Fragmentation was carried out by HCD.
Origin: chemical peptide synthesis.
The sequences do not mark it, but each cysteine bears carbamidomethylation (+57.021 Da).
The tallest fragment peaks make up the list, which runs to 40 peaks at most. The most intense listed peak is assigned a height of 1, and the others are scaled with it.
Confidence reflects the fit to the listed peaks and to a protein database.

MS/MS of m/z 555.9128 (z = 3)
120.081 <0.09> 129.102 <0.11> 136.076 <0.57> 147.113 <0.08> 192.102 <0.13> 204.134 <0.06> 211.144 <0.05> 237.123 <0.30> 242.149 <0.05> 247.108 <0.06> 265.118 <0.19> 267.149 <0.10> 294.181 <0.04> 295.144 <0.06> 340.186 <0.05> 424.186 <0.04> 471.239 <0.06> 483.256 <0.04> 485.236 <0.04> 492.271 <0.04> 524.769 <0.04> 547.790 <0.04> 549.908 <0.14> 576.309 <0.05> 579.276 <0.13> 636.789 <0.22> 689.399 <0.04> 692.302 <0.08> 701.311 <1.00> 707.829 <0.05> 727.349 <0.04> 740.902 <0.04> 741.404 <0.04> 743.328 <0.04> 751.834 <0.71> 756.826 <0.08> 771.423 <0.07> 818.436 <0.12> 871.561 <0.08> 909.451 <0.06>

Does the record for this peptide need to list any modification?
No modifications to list.

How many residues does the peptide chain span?
Length: 14 residues.

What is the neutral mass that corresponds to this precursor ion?
1664.717 Da, calculated as (m/z − 1.00728) × 3.

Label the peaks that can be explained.
y1 +K 147.11, y2 +F 294.18, y8^2+ 471.24, y10^2+ +SE 579.28, y11^2+ +D 636.79, y12^2+ +E 701.31, y13^2+ +T 751.83, b2 +YT 265.12, y1-18 129.10, y12-18^2+ 692.30, y13-17^2+ 743.33, b2-18 247.11, a2 237.12, p-18^3+ 549.91, immonium F 120.08, immonium Y 136.08

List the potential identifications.
YTEDSEGRMTMAFK
Confidence in the match: confident, 99%